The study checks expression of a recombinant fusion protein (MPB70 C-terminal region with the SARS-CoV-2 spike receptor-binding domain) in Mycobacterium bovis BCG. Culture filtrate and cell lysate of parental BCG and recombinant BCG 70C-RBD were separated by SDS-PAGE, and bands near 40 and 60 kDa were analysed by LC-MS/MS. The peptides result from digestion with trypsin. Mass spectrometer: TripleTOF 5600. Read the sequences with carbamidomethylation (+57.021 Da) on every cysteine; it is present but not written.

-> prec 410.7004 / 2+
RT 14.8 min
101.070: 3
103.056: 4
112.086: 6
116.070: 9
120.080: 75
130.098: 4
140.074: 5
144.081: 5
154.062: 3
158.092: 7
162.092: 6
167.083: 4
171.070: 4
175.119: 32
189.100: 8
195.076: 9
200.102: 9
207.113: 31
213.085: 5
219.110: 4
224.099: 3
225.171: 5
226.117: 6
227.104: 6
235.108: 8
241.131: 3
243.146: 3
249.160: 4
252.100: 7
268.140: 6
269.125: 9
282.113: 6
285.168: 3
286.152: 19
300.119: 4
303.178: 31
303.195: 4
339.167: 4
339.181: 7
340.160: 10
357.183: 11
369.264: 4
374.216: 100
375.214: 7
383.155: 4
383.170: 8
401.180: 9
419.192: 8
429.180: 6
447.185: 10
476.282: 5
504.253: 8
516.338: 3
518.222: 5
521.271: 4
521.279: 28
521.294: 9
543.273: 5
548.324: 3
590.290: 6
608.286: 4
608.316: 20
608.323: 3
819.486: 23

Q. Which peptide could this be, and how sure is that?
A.
1) [-17.0265]-QTSFAQR, probability 99%

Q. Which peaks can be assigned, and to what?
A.
101.070 → Q immonium
112.086 → R-NH3 immonium
120.080 → F immonium
158.092 → y1-NH3
175.119 → y1
195.076 → b2-H2O
200.102 → int. AQ
207.113 → int. SF-CO
213.085 → b2
219.110 → int. FA
235.108 → int. SF
282.113 → b3-H2O
285.168 → y2-H2O
286.152 → y2-NH3
300.119 → b3
303.178 → y2
357.183 → y3-NH3
374.216 → y3
419.192 → a4
429.180 → b4-H2O
447.185 → b4
504.253 → y4-NH3
518.222 → b5
521.279 → y4
608.316 → y5

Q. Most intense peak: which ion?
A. m/z 374.216 corresponds to y3, i.e. the last 3 residues (AQR), charge 1+.

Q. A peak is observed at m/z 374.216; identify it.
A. m/z 374.216 corresponds to y3, i.e. the last 3 residues (AQR), charge 1+.